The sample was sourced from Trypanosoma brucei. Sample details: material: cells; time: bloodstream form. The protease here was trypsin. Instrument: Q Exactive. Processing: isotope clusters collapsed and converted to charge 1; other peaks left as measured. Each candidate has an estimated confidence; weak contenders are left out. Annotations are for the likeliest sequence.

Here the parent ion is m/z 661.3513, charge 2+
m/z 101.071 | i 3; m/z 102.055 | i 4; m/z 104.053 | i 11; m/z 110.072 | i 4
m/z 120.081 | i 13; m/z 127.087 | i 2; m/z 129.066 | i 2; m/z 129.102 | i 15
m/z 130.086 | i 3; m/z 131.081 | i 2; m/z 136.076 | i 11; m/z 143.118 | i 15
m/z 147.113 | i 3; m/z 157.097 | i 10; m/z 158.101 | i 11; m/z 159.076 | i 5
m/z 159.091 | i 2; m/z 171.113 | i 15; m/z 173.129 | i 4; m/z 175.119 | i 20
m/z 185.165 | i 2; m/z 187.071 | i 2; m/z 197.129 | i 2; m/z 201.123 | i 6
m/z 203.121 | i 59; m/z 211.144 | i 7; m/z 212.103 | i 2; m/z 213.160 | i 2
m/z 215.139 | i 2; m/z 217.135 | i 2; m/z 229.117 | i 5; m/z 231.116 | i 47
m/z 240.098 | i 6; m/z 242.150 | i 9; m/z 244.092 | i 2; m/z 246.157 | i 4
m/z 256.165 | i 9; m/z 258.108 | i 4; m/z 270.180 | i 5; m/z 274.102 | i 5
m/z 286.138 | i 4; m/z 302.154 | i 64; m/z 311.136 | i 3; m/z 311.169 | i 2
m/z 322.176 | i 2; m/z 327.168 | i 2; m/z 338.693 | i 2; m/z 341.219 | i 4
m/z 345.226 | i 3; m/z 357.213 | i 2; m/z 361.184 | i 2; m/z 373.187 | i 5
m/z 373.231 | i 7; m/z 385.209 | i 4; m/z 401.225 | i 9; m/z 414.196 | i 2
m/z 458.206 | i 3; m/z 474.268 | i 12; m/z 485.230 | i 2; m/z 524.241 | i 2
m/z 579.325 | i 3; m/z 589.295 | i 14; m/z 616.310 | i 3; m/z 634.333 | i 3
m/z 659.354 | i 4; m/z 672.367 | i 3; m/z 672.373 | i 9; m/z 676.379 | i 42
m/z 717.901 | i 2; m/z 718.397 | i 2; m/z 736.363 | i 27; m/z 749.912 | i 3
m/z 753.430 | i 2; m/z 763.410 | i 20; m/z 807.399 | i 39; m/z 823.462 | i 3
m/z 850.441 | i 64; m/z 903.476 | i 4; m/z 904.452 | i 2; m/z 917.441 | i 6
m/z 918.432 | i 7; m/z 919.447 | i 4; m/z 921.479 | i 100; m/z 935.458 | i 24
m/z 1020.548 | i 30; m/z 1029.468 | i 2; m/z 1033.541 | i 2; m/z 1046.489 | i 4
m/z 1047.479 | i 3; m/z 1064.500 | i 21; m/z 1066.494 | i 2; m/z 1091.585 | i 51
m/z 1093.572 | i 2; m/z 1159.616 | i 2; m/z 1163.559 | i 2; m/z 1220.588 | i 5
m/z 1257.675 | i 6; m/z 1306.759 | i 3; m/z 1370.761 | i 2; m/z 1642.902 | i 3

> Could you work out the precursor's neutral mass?
1320.688 Da, calculated as (m/z − 1.00728) × 2.

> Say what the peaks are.
921.48: y9; 850.44: y8; 302.15: b3; 203.12: a2; 1091.59: y11; 231.12: b2; 676.38: y6; 1020.55: y10; 763.41: y7; 175.12: y1; 143.12: VA-CO internal; 171.11: VA internal; 120.08: imm F; 104.05: imm M; 242.15: AVA internal; 401.23: b4; 159.08: AS internal; 270.18: VAV internal; 659.35: y6-NH3; 903.48: y9-H2O; 341.22: VAVA internal; 579.33: y5; 131.08: AS-CO internal; 338.69: y6^2+; 904.45: y9-NH3

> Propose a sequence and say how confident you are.
1. MVAVASSPGSFLR - 0.99

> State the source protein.
Kinesin, putative (Tb05.3C6.520, Q582C4), residues 1035 to 1047.

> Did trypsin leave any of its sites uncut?
No missed cleavages.

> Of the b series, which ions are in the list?
b2, b3 and b4.

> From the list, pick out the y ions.
y1, y5, y6, y7, y8, y9, y10 and y11.